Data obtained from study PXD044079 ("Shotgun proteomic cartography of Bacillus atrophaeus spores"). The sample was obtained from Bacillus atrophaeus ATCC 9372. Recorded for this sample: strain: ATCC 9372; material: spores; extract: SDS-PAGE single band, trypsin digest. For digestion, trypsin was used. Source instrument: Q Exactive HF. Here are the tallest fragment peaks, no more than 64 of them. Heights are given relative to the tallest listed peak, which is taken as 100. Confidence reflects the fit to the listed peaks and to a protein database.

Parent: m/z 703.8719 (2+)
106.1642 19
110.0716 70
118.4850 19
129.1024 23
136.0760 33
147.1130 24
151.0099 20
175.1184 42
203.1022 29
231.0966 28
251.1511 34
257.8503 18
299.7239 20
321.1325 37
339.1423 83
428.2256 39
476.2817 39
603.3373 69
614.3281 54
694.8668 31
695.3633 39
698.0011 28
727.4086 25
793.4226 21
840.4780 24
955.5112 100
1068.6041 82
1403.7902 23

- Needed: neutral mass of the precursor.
  Subtract 1.00728 from the m/z and multiply the result by 2: 1405.729 Da.

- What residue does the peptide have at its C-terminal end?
  K, that is, lysine.

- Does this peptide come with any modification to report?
  None to report.

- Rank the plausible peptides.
  1. NSHIDLLSVSGHK - 0.99

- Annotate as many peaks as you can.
  955.5112: y(9), 339.1423: b(3), 1068.6041: y(10), 110.0716: imm(H), 603.3373: y(11)(2+), 614.3281: y(6), 695.3633: p-NH3(2+), 428.2256: y(4), 321.1325: b(3)-H2O, 251.1511: internal HI, 694.8668: p-H2O(2+), 727.4086: y(7), 147.1130: y(1), 129.1024: y(1)-H2O, 793.4226: b(7)

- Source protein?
  cysteine desulfurase (BATR1942_11480, A0ABN3ZG14), residues 190 to 202.

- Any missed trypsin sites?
  None present.

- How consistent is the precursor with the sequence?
  The calculated value is m/z 703.8730, and the resulting error is -1.5 ppm.

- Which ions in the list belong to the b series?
  b3 and b7.